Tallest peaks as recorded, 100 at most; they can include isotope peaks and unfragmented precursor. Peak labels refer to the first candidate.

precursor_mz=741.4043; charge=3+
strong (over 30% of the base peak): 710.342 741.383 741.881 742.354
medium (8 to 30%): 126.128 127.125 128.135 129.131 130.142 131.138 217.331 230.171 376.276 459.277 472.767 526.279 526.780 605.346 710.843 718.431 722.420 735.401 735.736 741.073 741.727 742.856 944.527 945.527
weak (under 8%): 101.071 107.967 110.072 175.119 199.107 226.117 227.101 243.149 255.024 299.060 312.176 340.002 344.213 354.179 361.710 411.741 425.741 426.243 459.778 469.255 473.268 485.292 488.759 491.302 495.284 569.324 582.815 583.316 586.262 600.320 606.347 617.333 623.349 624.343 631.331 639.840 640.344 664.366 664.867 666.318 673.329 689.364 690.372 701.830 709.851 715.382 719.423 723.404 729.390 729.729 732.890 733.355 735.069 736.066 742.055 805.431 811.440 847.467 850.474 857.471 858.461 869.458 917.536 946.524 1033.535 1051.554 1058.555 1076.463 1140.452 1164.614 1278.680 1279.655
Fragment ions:
y1 +K[TMT6plex] 376.276
y2 +D 491.302
y3 +N 605.346
y4 +L 718.431
y5 +E 847.467
y6 +P 944.527
y6++ 472.767
y7 +N 1058.555
b2 +[TMT6plex]-QH 495.284
b4 +GA 623.349
b4++ 312.176
b5 +V 722.420
b5++ 361.710
b6 +Q 850.474
b6++ 425.741
b7++ +S 469.255
b9 +GG 1051.554
b9++ 526.279
b10 +L 1164.614
b10++ 582.815
b11 +N 1278.680
b11++ 639.840
b8-H2O++ 488.759
b9-H2O 1033.535
b11-NH3++ 631.331
precursor-H2O+++ 735.401
int. PE-CO 199.107
int. PE 227.101
Imm-Q 101.071
Imm-H 110.072
cleaved tag 230.171
tag reporter 126.128
tag reporter 127.125
tag reporter 128.135
tag reporter 129.131
tag reporter 130.142
tag reporter 131.138
b6++ isotope 426.243
y6++ isotope 473.268
b9++ isotope 526.780
b10++ isotope 583.316
y3 isotope 606.347
b11++ isotope 640.344
precursor-H2O+++ isotope 735.736
precursor-H2O+++ 2nd isotope 736.066
y6 isotope 945.527
y6 2nd isotope 946.524
Ranking:
1) [TMT6plex]-QHGAVQSGGLNPELNDK[TMT6plex] [0.98]
PTMs: a TMT 6/10/11-plex tag on the N-terminus and a TMT 6/10/11-plex tag on K17; Formula: C89[13C]8H158N26[15N]2O31; Intensity explained: 39%; From protein: Transcriptional repressor GATA binding 1 (Trps1, A0ABK0M5P6); Observed mass: 2221.191 Da

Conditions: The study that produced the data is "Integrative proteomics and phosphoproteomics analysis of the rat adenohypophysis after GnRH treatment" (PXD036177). In terms of species, the sample is from Rattus norvegicus. Recorded for this sample: material: adenohypophysis; multiplexed conditions: negative control and GnRH (gonadorelin) treated. Protein digestion was performed with trypsin. Instrument: Q Exactive HF, HCD.